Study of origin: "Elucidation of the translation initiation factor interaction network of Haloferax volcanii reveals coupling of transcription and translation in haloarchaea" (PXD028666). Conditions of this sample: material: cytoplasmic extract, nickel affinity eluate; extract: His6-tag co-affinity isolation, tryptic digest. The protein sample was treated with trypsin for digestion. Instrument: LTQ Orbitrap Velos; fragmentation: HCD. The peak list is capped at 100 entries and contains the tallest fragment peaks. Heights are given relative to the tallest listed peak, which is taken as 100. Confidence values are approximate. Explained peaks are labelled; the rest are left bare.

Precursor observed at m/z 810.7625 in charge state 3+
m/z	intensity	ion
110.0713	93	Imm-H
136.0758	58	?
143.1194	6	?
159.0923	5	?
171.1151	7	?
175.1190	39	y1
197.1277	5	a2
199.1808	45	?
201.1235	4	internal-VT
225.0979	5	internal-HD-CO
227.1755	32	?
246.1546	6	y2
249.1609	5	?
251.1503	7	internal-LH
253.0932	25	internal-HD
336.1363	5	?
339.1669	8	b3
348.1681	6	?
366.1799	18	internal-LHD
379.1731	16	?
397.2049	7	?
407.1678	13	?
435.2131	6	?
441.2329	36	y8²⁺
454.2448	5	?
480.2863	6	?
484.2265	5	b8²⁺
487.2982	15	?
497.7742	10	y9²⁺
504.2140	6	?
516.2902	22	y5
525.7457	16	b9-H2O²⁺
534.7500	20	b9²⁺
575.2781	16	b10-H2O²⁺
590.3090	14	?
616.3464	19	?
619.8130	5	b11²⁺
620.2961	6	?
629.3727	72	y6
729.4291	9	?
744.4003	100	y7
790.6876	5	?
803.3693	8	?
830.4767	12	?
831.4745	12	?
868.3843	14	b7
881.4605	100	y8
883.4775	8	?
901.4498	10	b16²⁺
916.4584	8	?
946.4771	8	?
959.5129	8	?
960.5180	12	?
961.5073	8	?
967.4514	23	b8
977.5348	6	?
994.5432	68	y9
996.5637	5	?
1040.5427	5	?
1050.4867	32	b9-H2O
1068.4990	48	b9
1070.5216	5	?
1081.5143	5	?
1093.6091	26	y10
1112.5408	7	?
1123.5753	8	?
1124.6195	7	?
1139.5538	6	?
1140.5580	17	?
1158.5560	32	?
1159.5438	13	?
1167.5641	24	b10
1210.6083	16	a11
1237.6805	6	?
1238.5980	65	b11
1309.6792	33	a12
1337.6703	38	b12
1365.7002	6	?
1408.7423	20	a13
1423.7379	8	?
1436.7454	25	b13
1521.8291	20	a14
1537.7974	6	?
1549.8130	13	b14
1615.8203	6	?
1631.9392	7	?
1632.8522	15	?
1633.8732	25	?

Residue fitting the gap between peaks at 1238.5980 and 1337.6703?
That is a gap of 99.0723, so it matches valine (V) (residue mass 99.0684).

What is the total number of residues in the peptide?
Number of residues: 22.

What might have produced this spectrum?
[Gln->pyro-Glu]-QLNEERDVTVAVVLHDIAQAAR
Confidence in the match: 99%
Likely also present: ILYPGDHPLGELYETIEAQLR (3+, m/z 809.76): b2 227.1755, y4 487.2982, y6 729.4291, y7 830.4767, y8 959.5129